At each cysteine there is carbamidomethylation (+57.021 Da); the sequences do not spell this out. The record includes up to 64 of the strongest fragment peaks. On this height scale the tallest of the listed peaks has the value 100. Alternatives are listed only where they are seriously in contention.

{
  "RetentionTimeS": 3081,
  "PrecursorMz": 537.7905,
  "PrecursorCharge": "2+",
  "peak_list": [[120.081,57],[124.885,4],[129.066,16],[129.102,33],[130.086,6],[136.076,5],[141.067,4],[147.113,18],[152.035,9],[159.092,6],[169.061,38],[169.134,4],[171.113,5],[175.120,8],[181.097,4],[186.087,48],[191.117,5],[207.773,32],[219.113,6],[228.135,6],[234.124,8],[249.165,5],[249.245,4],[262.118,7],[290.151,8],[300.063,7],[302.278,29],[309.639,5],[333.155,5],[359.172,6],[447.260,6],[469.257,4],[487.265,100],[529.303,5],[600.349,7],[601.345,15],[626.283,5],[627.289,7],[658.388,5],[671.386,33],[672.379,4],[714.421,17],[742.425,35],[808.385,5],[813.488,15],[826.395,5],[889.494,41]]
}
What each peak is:
147.113	y1
487.265	y4
600.349	y5
671.386	y6
742.425	y7
889.494	y8
186.087	b2
333.155	b3
129.102	y1-H2O
130.086	y1-NH3
469.257	y4-H2O
169.061	b2-NH3
191.117	FA-CO internal
219.113	FA internal
290.151	FAA internal
120.081	Imm-F
159.092	Imm-W
Shortlist:
- GQFAALPGWK [confident]
PTMs: none | Bonds covered: 6 of 9 | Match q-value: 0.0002 | From protein: Advillin (AVIL, O75366) | Protein positions: 799-808 | Taxon: Homo sapiens | Order taken from the database: G1-Q2, P7-W9

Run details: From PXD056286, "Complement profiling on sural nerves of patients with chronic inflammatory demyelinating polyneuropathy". Taxonomy: Homo sapiens. Conditions of this sample: material: sural nerve. Protein digestion was performed with trypsin. Instrument and fragmentation method: Q Exactive HF, HCD.